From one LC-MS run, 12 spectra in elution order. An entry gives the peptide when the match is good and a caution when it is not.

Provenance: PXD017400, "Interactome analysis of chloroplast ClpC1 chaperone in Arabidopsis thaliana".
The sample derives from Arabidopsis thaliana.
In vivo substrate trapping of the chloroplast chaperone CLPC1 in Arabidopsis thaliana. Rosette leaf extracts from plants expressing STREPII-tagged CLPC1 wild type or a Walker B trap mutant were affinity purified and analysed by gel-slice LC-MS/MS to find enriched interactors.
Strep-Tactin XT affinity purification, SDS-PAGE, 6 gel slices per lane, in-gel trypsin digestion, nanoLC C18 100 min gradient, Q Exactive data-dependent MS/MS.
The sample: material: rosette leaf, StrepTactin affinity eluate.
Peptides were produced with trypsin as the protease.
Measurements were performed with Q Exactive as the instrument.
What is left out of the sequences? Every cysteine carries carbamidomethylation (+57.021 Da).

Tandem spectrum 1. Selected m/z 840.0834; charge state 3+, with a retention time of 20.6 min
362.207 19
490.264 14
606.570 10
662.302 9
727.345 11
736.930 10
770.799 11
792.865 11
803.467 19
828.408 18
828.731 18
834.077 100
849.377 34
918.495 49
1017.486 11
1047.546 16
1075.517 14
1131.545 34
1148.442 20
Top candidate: QKLDVNKETGDNEEDISIQSQK
Probability correct: 90%
Modified residues: none; Elemental formula: C103H172N30O43; Theoretical neutral mass: 2517.2195 Da; Precursor mass error: +3.5 ppm; Bond coverage: 7 of 21; Measured neutral mass: 2517.228 Da; Order not shown by the fragments: Q1-K2, L3-D4, V5-E13, I16-I18, S20-K22
Identified fragments: y3 at 362.21, y4 at 490.26, b13-H2O++ at 727.35, y7 at 803.47, precursor-H2O+++ at 834.08, y8 at 918.50, y18++ at 1017.49, y9 at 1047.55, y20++ at 1131.55

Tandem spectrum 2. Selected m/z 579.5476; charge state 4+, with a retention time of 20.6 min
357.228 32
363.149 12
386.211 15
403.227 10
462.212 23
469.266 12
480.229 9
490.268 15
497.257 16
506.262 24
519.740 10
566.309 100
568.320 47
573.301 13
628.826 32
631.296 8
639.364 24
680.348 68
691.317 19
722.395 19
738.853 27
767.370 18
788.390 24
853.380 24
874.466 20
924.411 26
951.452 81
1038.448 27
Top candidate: RSLPNATVM[Oxidation]IHQPSGGYSGQAK
Probability correct: 90%
Modified residues: oxidation on M9; Elemental formula: C98H159N31O32S; Theoretical neutral mass: 2314.1488 Da; Precursor mass error: +5.4 ppm; Bond coverage: 9 of 21; Measured neutral mass: 2314.161 Da; Order not shown by the fragments: R1-L3, P4-N5, M9-Q12, P13-S14, G15-Y17, G19-K22
Identified fragments: b3 at 357.23, y4-NH3 at 386.21, y4 at 403.23, y5 at 490.27, internal VM[Oxidation]IH at 497.26, b5 at 568.32, b6 at 639.36, b7-H2O at 722.40, y14++ at 738.85, y8 at 767.37, y15++ at 788.39, y10 at 951.45

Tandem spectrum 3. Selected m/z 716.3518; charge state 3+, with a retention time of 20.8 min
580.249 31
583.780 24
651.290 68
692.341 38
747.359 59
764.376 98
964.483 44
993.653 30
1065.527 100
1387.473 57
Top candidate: EVM[Oxidation]HNKNNVTSIIAGCTSR
Probability correct: 90%
Modified residues: oxidation on M3; Elemental formula: C86H147N29O31S2; Theoretical neutral mass: 2146.0259 Da; Precursor mass error: +3.6 ppm; Bond coverage: 5 of 18; Measured neutral mass: 2146.034 Da; Order not shown by the fragments: E1-V9, S11-I12, G15-R19
Identified fragments: y5 at 580.25, y6 at 651.29, b12++ at 692.34, y7-NH3 at 747.36, y7 at 764.38, y9 at 964.48, y10 at 1065.53

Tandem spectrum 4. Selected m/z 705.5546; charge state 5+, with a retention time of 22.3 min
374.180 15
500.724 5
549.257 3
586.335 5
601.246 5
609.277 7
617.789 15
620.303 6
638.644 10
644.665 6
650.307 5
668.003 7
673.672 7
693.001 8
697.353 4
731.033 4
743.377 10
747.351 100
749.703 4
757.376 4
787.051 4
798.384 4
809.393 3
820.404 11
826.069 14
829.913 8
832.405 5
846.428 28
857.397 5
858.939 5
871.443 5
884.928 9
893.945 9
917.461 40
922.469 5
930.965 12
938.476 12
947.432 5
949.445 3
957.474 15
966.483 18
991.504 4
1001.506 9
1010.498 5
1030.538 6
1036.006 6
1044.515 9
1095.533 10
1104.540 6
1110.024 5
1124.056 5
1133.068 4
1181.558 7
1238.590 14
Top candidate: EWKPKPVVNHNTTQGSGASSTGETLAVPTEASDK
Probability correct: 90%
Modified residues: none; Elemental formula: C150H239N43O55; Theoretical neutral mass: 3522.7227 Da; Precursor mass error: +4.0 ppm; Bond coverage: 11 of 33; Measured neutral mass: 3522.737 Da; Order not shown by the fragments: E1-G15, S16-G17, S20-E23, E30-K34
Identified fragments: y7++ at 374.18, y5 at 549.26, internal PTEASD at 601.25, b18+++ at 644.67, y6 at 650.31, b19+++ at 673.67, y7 at 747.35, b23+++ at 798.38, y17++ at 832.41, y8 at 846.43, b15++ at 858.94, b16-NH3++ at 893.95, y9 at 917.46, b17-NH3++ at 922.47, b17++ at 930.97, b18-H2O++ at 957.47, b18++ at 966.48, b19-NH3++ at 1001.51, y10 at 1030.54, b20-H2O++ at 1044.52, b21-NH3++ at 1095.53, b22-NH3++ at 1124.06, b24-H2O++ at 1238.59

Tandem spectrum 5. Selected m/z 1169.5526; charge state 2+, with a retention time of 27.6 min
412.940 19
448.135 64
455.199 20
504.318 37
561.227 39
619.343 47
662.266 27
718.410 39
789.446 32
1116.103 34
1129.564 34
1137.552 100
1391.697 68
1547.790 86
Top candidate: [Acetyl]-M[Oxidation]EEITEGVNNM[Oxidation]NLAVDTQKK
Probability correct: 90%
Modified residues: acetylation on the N-terminus, oxidation on M1 and oxidation on M11; Elemental formula: C95H160N26O38S2; Theoretical neutral mass: 2337.0828 Da; Precursor mass error: +3.3 ppm; Bond coverage: 9 of 19; Measured neutral mass: 2337.091 Da; Order not shown by the fragments: M1-E3, G7-V8, N9-L13, T17-K20
Identified fragments: b3 at 448.14, y4 at 504.32, b4 at 561.23, y5 at 619.34, b5 at 662.27, y6 at 718.41, y7 at 789.45, precursor-CH4SO++ at 1137.55, y12 at 1391.70, y14 at 1547.79

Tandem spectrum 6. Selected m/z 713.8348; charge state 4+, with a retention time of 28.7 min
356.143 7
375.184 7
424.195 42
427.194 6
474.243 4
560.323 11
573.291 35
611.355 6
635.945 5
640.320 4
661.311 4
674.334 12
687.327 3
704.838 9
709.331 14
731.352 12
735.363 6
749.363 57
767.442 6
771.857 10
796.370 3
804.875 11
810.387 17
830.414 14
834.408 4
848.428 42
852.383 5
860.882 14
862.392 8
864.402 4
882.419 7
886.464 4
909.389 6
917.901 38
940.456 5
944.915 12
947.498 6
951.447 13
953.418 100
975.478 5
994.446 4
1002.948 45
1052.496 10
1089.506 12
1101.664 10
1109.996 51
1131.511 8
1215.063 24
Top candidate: HTGQPLDVVANNMDRDHFMTPEEAK
Probability correct: 90%
Modified residues: none; Elemental formula: C120H186N36O41S2; Theoretical neutral mass: 2851.3018 Da; Precursor mass error: +2.9 ppm; Bond coverage: 10 of 24; Measured neutral mass: 2851.310 Da; Order not shown by the fragments: H1-Q4, P5-L6, N12-D16, H17-M19, P21-K25
Identified fragments: b7++ at 375.18, b4 at 424.20, b9++ at 474.24, y5 at 573.29, y16+++ at 635.95, y6 at 674.33, precursor-H2O++++ at 709.33, b7-H2O at 731.35, b7 at 749.36, y21+++ at 810.39, b8-H2O at 830.41, b8 at 848.43, y14++ at 860.88, b16++ at 882.42, y15-NH3++ at 909.39, y15++ at 917.90, y16-NH3++ at 944.92, b9 at 947.50, precursor+++ at 951.45, y16++ at 953.42, y17-NH3++ at 994.45, y17++ at 1002.95, y18++ at 1052.50, y9 at 1089.51, y19++ at 1110.00, b20-H2O++ at 1131.51, y21++ at 1215.06

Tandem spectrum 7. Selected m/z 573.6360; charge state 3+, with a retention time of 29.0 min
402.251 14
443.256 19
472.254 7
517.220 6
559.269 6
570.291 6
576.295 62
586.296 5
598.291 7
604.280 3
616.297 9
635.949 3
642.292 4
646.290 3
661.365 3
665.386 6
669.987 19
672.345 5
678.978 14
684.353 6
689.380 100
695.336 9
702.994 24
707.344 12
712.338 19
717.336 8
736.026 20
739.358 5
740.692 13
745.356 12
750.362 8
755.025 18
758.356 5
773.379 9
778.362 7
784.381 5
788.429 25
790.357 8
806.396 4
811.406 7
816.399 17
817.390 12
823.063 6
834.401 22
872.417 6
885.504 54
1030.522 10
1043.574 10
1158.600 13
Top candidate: NSRHTTHPVTEQRR
Probability correct: 30%
Measured neutral mass: 1717.886 Da
Identified fragments: y7++ at 443.26, y5-NH3 at 672.35, y5 at 689.38, y6 at 788.43, b7-H2O at 816.40, b7-NH3 at 817.39, b7 at 834.40, y7 at 885.50, b9 at 1030.52

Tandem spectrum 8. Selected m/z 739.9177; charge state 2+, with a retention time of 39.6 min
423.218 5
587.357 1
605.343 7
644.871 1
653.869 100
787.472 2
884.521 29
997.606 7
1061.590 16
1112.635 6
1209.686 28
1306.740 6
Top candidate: TAPPDLPSLLLDAR
Probability correct: 99%
Modified residues: none; Elemental formula: C66H111N17O21; Theoretical neutral mass: 1477.8140 Da; Precursor mass error: +4.6 ppm; Bond coverage: 7 of 13; Measured neutral mass: 1477.821 Da; Order not shown by the fragments: T1-A2, S8-L9, L10-R14
Identified fragments: y5 at 587.36, y11++ at 605.34, y12-H2O++ at 644.87, y12++ at 653.87, y7 at 787.47, y8 at 884.52, y9 at 997.61, y10 at 1112.64, y11 at 1209.69, y12 at 1306.74

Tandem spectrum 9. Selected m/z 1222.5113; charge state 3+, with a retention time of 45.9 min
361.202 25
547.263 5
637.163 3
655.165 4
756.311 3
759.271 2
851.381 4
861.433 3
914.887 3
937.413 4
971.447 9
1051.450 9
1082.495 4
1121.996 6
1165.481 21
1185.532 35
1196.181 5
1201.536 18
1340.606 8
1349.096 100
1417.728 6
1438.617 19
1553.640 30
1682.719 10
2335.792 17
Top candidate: unknown
Measured neutral mass: 3664.512 Da

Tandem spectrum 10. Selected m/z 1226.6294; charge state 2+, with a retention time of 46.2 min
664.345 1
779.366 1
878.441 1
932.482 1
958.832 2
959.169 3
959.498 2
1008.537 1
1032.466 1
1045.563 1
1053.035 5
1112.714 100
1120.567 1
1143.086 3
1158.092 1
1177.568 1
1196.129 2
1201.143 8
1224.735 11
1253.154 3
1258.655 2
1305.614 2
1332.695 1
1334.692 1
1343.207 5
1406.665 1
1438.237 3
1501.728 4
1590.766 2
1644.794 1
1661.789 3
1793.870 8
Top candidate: not identified
Measured neutral mass: 2451.244 Da

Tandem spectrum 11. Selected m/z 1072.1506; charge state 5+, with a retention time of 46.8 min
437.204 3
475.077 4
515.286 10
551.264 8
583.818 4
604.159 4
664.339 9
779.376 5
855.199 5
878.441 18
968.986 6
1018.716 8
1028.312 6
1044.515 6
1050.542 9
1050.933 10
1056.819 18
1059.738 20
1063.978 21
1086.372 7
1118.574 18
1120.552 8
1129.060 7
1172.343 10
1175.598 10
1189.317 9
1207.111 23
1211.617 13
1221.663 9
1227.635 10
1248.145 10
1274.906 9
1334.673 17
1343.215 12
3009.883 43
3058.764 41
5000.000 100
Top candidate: unknown
Measured neutral mass: 5355.717 Da

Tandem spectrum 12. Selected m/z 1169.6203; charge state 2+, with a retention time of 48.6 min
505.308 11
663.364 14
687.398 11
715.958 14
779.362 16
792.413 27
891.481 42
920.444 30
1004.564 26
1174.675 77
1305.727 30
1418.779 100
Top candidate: YPSTGTEAILMGILVEGTSTVAK
Probability correct: 90%
Modified residues: none; Elemental formula: C103H172N24O35S; Theoretical neutral mass: 2337.2138 Da; Precursor mass error: +5.3 ppm; Bond coverage: 7 of 22; Measured neutral mass: 2337.226 Da; Order not shown by the fragments: Y1-I9, G12-I13, G17-K23
Identified fragments: y7 at 663.36, y8 at 792.41, y9 at 891.48, b9 at 920.44, y10 at 1004.56, y12 at 1174.68, y13 at 1305.73, y14 at 1418.78